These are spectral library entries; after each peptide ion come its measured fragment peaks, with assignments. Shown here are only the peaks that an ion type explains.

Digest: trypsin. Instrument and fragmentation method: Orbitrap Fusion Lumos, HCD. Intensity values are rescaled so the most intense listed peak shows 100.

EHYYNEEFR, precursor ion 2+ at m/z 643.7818
[
mz[110.072]=16 <imm H>
mz[120.080]=7 <imm F>
mz[136.076]=10 <imm Y>
mz[175.120]=13 <y1>
mz[249.101]=45 <b2-H2O>
mz[267.109]=36 <b2>
mz[322.191]=15 <y2>
mz[412.163]=10 <b3-H2O>
mz[430.176]=13 <b3>
mz[579.262]=8 <y8++>
mz[694.323]=19 <y5>
mz[857.387]=54 <y6>
mz[1020.447]=100 <y7>
]
Confidence: firm, 99%

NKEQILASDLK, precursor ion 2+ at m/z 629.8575
[
mz[129.103]=100 <y1-H2O>
mz[130.087]=39 <y1-NH3>
mz[147.114]=78 <y1>
mz[226.122]=20 <b2-NH3>
mz[243.149]=18 <b2>
mz[260.199]=83 <y2>
mz[372.192]=24 <b3>
mz[533.299]=23 <y5>
mz[646.385]=34 <y6>
mz[887.528]=31 <y8>
mz[1016.577]=58 <y9>
]
Confidence: firm, 99%

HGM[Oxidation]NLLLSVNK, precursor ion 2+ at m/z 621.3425
[
mz[110.072]=42 <imm H>
mz[129.103]=65 <y1-H2O>
mz[130.087]=14 <y1-NH3>
mz[147.114]=35 <y1>
mz[195.089]=32 <b2>
mz[244.132]=23 <y2-NH3>
mz[261.158]=74 <y2>
mz[285.130]=12 <b5++>
mz[360.227]=13 <y3>
mz[447.261]=39 <y4>
mz[505.258]=12 <b5-CH4SO>
mz[560.341]=17 <y5>
mz[569.254]=37 <b5>
mz[589.343]=100 <precursor-CH4SO++>
mz[673.433]=12 <y6>
mz[682.340]=45 <b6>
mz[731.428]=25 <b7-CH4SO>
mz[795.426]=39 <b7>
mz[818.460]=15 <b8-CH4SO>
mz[864.449]=31 <b8-H2O>
mz[882.458]=27 <b8>
mz[963.523]=15 <b9-H2O>
mz[1040.622]=34 <y10-CH4SO>
mz[1104.616]=20 <y10>
]
Confidence: firm, 99%

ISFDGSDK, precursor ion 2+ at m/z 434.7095
[
mz[120.082]=78 <imm F>
mz[129.104]=100 <y1-H2O>
mz[130.087]=28 <y1-NH3>
mz[147.113]=49 <y1>
mz[173.129]=33 <a2>
mz[201.124]=33 <b2>
mz[244.127]=18 <y2-H2O>
mz[262.141]=17 <y2>
mz[349.172]=28 <y3>
mz[406.197]=73 <y4>
mz[503.209]=27 <y5-H2O>
mz[521.223]=99 <y5>
mz[668.296]=40 <y6>
mz[737.317]=20 <y7-H2O>
mz[755.328]=98 <y7>
]
Confidence: firm, 99%